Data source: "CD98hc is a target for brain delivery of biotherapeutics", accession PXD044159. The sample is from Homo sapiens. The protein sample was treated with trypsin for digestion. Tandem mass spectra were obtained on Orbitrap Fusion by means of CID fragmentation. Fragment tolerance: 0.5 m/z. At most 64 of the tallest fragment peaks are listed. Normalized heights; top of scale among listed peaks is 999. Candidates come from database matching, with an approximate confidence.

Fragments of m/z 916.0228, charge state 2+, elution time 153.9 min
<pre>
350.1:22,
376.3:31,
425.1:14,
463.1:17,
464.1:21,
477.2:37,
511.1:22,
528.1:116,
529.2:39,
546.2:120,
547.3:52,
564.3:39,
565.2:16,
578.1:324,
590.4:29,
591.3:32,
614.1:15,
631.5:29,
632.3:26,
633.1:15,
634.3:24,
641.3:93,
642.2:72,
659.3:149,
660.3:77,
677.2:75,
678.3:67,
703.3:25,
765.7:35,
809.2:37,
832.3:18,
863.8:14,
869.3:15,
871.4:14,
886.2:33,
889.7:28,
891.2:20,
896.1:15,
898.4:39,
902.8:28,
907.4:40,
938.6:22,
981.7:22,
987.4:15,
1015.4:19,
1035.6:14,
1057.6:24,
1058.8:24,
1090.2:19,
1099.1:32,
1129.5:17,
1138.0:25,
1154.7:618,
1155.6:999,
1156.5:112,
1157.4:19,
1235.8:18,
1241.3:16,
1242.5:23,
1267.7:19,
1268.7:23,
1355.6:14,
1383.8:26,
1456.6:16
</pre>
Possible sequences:
1) TISFDIPPQEILTK[+229.1629] 0.99
Formula: C82[13C]4H140N17[15N]O25 | Calculated mass: 1830.0342 Da | Bonds covered: 7 of 13 | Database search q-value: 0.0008 | Order not shown by the fragments: T1-D5, Q9-I11
Peaks accounted for:
<pre>
350.1:22 (unknown),
376.3:31 (y1),
425.1:14 (unknown),
463.1:17 (unknown),
464.1:21 (unknown),
477.2:37 (y2),
511.1:22 (unknown),
528.1:116 (unknown),
529.2:39 (unknown),
546.2:120 (b5-H2O),
547.3:52 (unknown),
564.3:39 (b5),
565.2:16 (b5 isotope),
578.1:324 (y8 2+),
590.4:29 (y3),
591.3:32 (unknown),
614.1:15 (unknown),
631.5:29 (unknown),
632.3:26 (unknown),
633.1:15 (unknown),
634.3:24 (y9 2+),
641.3:93 (unknown),
642.2:72 (unknown),
659.3:149 (b6-H2O),
660.3:77 (unknown),
677.2:75 (b6),
678.3:67 (unknown),
703.3:25 (unknown),
765.7:35 (unknown),
809.2:37 (unknown),
832.3:18 (unknown),
863.8:14 (unknown),
869.3:15 (unknown),
871.4:14 (b8),
886.2:33 (unknown),
889.7:28 (unknown),
891.2:20 (unknown),
896.1:15 (unknown),
898.4:39 (unknown),
902.8:28 (unknown),
907.4:40 (unknown),
938.6:22 (unknown),
981.7:22 (unknown),
987.4:15 (unknown),
1015.4:19 (unknown),
1035.6:14 (unknown),
1057.6:24 (y7),
1058.8:24 (unknown),
1090.2:19 (unknown),
1099.1:32 (unknown),
1129.5:17 (unknown),
1138.0:25 (unknown),
1154.7:618 (y8),
1155.6:999 (unknown),
1156.5:112 (unknown),
1157.4:19 (unknown),
1235.8:18 (unknown),
1241.3:16 (unknown),
1242.5:23 (unknown),
1267.7:19 (unknown),
1268.7:23 (unknown),
1355.6:14 (unknown),
1383.8:26 (unknown),
1456.6:16 (unknown)
</pre>